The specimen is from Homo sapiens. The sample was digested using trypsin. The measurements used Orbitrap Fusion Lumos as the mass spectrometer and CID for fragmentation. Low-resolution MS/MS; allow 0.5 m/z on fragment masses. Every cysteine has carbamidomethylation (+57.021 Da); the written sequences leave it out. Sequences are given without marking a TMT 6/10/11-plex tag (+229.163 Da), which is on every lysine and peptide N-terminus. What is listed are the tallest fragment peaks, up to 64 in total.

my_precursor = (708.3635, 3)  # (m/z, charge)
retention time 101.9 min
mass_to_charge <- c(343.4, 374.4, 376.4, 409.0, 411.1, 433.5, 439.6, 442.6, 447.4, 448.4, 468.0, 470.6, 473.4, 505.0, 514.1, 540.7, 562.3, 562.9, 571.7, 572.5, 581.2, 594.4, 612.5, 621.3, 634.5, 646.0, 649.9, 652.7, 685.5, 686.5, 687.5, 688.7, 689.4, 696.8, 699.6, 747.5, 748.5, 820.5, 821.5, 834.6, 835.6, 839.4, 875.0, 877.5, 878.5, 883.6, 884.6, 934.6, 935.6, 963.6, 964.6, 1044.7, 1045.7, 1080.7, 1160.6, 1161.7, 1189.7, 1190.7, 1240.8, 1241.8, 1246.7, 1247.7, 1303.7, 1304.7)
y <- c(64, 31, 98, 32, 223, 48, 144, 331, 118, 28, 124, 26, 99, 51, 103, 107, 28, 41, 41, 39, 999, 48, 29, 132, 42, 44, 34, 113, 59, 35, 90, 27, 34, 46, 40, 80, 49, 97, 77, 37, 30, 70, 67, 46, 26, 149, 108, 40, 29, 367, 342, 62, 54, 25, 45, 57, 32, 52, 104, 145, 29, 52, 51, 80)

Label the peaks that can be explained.
y1 +K 376.4, y2 +A 447.4, y3 +M[Oxidation] 594.4, y5 +PE 820.5, y5^2 411.1, y6 +G 877.5, y6^2 439.6, y7 +G 934.6, y7^2 468.0, y9 +PE 1160.6, y9^2 581.2, b4 634.5, b5 +L 747.5, b6 +S 834.6, b7 +E 963.6, b9 +PE 1189.7, b10 +G 1246.7, b11 +G 1303.7, b11^2 652.7, y2+i 448.4, b5+i 748.5, y6+i 878.5, y7+i 935.6

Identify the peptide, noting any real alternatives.
AADFLSEPEGGPEM[Oxidation]AK (firm)

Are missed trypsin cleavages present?
None present.

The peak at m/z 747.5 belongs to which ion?
m/z 747.5 is due to b5, that is, the first 5 residues (AADFL), charge 1+.